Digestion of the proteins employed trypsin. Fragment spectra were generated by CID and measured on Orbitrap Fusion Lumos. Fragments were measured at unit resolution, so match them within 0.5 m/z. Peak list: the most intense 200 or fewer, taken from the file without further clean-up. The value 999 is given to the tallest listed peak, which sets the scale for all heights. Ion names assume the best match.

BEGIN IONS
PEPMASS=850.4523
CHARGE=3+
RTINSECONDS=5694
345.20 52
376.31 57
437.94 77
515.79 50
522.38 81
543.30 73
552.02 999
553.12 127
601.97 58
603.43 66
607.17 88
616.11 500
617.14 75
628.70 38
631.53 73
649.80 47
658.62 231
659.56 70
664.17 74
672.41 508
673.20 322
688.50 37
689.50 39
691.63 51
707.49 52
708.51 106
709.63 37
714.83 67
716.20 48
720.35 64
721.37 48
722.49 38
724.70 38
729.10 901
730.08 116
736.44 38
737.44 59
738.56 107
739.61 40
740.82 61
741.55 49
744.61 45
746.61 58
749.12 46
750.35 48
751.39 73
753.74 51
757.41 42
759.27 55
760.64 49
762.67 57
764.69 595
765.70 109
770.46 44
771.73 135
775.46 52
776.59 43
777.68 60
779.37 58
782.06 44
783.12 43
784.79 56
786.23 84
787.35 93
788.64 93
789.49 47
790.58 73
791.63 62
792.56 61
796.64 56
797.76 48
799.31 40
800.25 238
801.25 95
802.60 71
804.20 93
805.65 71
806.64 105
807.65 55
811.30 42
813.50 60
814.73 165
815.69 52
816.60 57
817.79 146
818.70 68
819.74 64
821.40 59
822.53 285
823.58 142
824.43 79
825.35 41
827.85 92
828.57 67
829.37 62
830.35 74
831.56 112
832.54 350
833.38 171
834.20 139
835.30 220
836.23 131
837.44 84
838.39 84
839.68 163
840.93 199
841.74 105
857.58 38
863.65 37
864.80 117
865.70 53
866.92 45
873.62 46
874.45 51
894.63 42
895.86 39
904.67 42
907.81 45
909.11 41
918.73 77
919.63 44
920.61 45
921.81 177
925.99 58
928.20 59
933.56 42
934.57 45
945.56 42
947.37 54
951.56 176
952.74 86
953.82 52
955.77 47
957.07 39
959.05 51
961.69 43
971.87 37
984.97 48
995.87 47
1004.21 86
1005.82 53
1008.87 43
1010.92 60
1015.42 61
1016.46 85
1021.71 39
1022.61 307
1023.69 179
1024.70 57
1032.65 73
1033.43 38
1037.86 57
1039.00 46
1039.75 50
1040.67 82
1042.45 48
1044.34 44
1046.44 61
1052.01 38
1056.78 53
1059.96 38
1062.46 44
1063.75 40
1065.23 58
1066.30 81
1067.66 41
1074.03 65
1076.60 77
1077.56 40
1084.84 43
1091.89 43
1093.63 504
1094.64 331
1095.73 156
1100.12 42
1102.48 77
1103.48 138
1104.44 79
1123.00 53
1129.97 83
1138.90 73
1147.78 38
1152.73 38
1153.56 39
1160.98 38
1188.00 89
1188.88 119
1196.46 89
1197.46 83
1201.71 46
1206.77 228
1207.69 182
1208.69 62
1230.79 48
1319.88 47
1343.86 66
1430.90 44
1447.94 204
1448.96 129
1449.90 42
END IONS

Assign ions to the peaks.
- b1+, 345.20
- y4+, 522.38
- b7++, 552.02
- b8++, 616.11
- b9++, 672.41
- y5+, 708.51
- y5+ M+1, 709.63
- b10++, 729.10
- b11++, 764.69
- b12++, 800.25
- y6+, 822.53
- y6+ M+1, 823.58
- b13++, 864.80
- b14++, 921.81
- y7+, 951.56
- y7+ M+1, 952.74
- y8+, 1022.61
- y8+ M+1, 1023.69
- y9+, 1093.63
- y9+ M+1, 1094.64
- y18++, 1103.48
- y10+, 1206.77
- y10+ M+1, 1207.69
- b8+, 1230.79
- y11+, 1319.88
- b9+, 1343.86
- y12+, 1447.94
- y12+ M+1, 1448.96

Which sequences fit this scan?
(tmt)-DRFPELDQLIAAENWTFVR
Reliability: 99%

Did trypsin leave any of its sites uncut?
1 found, after R2.

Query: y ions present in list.
y4, y5, y6, y7, y8, y9, y10, y11, y12 and y18.

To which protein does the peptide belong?
Photosystem II protein PsbQ (Synpcc7942_1678, Q31ML1), residues 85 to 103.